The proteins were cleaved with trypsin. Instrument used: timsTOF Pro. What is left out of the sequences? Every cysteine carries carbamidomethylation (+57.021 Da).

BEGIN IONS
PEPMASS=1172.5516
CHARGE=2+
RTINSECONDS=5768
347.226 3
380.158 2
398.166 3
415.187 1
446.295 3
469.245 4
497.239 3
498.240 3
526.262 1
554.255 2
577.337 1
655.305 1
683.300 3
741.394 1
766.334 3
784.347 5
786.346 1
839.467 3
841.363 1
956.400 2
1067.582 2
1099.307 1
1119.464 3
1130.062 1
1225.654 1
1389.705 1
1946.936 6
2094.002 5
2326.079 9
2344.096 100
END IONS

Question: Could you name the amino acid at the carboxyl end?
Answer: Residue: lysine (K).

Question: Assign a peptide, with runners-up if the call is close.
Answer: {"YSFVGETGDYSADIVYMVLSK": "confident"}

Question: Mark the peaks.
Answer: 347.23 is y(3), 380.16 is b(3)-H2O, 398.17 is b(3), 446.30 is y(4), 469.25 is a(4), 497.24 is b(4), 526.26 is a(5), 554.26 is b(5), 577.34 is y(5), 655.31 is a(6), 683.30 is b(6), 766.33 is b(7)-H2O, 784.35 is b(7), 839.47 is y(7), 841.36 is b(8), 956.40 is b(9), 1067.58 is y(9), 1119.46 is b(10), 1225.65 is y(11), 1946.94 is y(18), 2094.00 is y(19), 2344.10 is precursor

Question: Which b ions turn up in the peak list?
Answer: b3, b4, b5, b6, b7, b8, b9 and b10.